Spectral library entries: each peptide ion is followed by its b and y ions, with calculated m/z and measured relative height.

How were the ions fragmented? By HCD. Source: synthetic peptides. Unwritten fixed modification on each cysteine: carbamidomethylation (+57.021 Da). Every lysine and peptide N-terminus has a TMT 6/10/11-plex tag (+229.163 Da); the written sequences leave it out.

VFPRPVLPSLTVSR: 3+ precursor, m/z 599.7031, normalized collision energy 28
175.119 22 y1
262.151 1 y2
329.239 11 b1
361.219 2 y3
365.234 100 b4^2+
380.222 13 y7^2+
436.764 2 y8^2+
463.295 3 b6^2+
476.307 11 b2
519.837 16 b7^2+
534.824 5 y10^2+
575.351 2 y5
611.879 7 b9^2+
661.401 6 y12^2+
668.421 10 b10^2+
718.945 18 b11^2+
734.935 14 y13^2+
759.436 30 y7
768.479 12 b12^2+
811.995 17 b13^2+
872.520 7 y8
1068.641 28 y10

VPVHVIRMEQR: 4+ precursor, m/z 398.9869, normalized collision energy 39
175.119 31 y1
303.178 18 y2
329.239 100 b1
331.713 6 b4^2+
356.863 11 y8^3+
360.185 2 y5^2+
381.247 1 b5^2+
416.727 13 y6^2+
426.291 11 b2
432.220 3 y3
466.261 34 y7^2+
525.360 28 b3
534.790 23 y8^2+
563.261 6 y4
584.324 2 y9^2+
632.851 3 y10^2+

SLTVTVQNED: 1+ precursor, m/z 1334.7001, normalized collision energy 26
430.286 16 b2
531.334 28 b3
630.402 78 b4
731.450 84 b5
830.518 100 b6
958.577 93 b7
1072.620 48 b8
1201.663 76 b9